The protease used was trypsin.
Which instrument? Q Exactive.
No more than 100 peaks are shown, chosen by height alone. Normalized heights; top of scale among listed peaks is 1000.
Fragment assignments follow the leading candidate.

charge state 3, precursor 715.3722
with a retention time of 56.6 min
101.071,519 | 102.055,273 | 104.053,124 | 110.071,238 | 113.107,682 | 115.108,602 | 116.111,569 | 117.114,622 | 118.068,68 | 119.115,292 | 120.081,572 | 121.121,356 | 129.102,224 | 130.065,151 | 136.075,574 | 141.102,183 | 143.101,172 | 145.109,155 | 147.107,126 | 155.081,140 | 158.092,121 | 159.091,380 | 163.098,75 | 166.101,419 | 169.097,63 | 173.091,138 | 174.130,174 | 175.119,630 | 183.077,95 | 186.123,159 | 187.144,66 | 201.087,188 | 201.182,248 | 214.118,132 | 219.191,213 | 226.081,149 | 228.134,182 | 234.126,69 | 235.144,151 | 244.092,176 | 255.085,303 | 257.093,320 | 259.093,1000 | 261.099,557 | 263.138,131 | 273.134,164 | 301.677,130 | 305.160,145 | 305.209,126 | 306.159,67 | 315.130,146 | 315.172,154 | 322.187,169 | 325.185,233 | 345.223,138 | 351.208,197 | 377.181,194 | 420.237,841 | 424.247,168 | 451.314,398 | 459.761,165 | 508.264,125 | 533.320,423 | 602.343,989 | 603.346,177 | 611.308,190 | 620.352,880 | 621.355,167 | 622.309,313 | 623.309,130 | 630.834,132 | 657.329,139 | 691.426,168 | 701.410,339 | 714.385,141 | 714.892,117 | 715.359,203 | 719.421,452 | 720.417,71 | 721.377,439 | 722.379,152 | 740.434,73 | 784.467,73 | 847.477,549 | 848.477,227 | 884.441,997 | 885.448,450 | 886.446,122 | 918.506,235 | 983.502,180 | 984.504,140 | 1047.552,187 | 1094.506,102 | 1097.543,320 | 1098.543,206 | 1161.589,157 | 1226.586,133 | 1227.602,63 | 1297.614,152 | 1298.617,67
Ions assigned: 101.07 imm. Q, 102.06 imm. E, 113.11 tag reporter, 115.11 tag reporter, 116.11 tag reporter, 117.11 tag reporter, 119.12 tag reporter, 121.12 tag reporter, 136.08 imm. Y, 158.09 y_1-NH3, 159.09 imm. W, 173.09 internal-AE-CO, 175.12 y_1, 183.08 internal-AE-H2O, 186.12 internal-NV-CO, 201.09 internal-AE, 214.12 internal-NV, 226.08 internal-EN-H2O, 228.13 internal-VQ, 235.14 internal-VY-CO, 244.09 internal-EN, 263.14 internal-VY, 305.16 y_2-NH3, 305.21 tag ion, 315.13 internal-AEN, 322.19 y_2, 377.18 internal-NVY, 420.24 b_1, 508.26 y_3, 533.32 b_2, 602.34 b_3-H2O, 603.35 b_3-H2O M+1, 620.35 b_3, 621.36 b_3 M+1, 622.31 y_4, 623.31 y_4 M+1, 691.43 a_4, 701.41 b_4-H2O, 719.42 b_4, 721.38 y_5, 722.38 y_5 M+1, 847.48 b_5, 848.48 b_5 M+1, 884.44 y_6, 885.45 y_6 M+1, 886.45 y_6 M+2, 918.51 b_6, 983.50 y_7, 984.50 y_7 M+1, 1047.55 b_7, 1097.54 y_8, 1098.54 y_8 M+1, 1161.59 b_8, 1226.59 y_9, 1297.61 y_10, 1298.62 y_10 M+1
ID: (itraq8)-DLSVQAENVYVNWFR
Estimated confidence: 0.99
Modified residues: an iTRAQ 8-plex tag on the N-terminus
Mass error: -2.7 ppm
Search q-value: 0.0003
Source protein: CD4-like protein (C7FF20)
Species: Ctenopharyngodon idella
Precursor neutral mass: 2143.095 Da
Residues whose order the peaks leave open: none